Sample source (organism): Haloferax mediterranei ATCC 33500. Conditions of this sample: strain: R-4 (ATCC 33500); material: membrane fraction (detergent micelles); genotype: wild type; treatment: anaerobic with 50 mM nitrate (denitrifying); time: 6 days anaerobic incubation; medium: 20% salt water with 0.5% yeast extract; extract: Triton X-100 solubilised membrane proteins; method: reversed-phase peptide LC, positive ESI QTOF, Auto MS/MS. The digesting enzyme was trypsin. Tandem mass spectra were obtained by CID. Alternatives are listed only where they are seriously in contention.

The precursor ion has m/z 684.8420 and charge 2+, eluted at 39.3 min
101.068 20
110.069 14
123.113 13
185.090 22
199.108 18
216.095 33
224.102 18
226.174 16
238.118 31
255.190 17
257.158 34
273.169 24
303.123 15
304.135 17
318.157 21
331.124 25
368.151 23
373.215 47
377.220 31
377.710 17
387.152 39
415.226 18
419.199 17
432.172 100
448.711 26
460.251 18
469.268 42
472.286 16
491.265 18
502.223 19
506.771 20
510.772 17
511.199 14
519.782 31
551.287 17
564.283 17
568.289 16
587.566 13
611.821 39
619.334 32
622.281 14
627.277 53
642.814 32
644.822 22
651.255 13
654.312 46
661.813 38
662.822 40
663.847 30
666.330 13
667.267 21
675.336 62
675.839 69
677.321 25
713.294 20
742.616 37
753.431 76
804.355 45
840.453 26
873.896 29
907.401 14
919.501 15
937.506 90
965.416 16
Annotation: 331.124 b3, 373.215 y3, 377.220 y7^2, 432.172 b4, 460.251 y9-18^2, 472.286 y4, 510.772 y10-18^2, 519.782 y10^2, 568.289 y11-17^2, 675.839 p-18^2, 753.431 y7, 840.453 y8, 919.501 y9-18, 937.506 y9
Peptide call: (ac)-SSNTPSPPSVTPR [99%]
Modified residues: acetylation on the N-terminus
Molecular formula: C57H93N17O22
Cleavages seen: 6 of 12
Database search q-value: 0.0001
Precursor neutral mass: 1367.669 Da
Order not shown by the fragments: S1-N3, P7-S9, T11-R13